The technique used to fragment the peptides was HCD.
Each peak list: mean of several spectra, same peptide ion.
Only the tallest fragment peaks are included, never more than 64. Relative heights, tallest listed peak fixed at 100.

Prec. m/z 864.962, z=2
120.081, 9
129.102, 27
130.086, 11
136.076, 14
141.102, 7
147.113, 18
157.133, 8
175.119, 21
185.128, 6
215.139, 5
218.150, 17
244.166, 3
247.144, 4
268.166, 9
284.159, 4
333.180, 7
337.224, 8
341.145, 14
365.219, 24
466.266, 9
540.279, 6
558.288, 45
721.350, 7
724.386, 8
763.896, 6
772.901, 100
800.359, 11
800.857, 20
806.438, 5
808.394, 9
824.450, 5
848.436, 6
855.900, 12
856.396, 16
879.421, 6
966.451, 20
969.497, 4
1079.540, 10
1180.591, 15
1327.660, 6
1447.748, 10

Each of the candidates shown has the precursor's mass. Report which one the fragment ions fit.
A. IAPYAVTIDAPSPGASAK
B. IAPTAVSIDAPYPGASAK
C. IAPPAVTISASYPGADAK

C: IAPPAVTISASYPGADAK.

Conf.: secure, 99%
Labelled peaks:
ion	m/z
y1-H2O	129.10
y1-NH3	130.09
immonium Y	136.08
y1	147.11
a2	157.13
b2	185.13
internal-TI	215.14
y2	218.15
internal-PAV	268.17
y3	333.18
internal-PGAD	341.15
internal-PPAV	365.22
internal-PPAVT	466.27
y11²⁺	540.28
y6	558.29
y7	721.35
y15²⁺	724.39
y16-H2O²⁺	763.90
y16²⁺	772.90
y8	808.39
y9	879.42
y10	966.45
y11	1079.54
y12	1180.59
y15	1447.75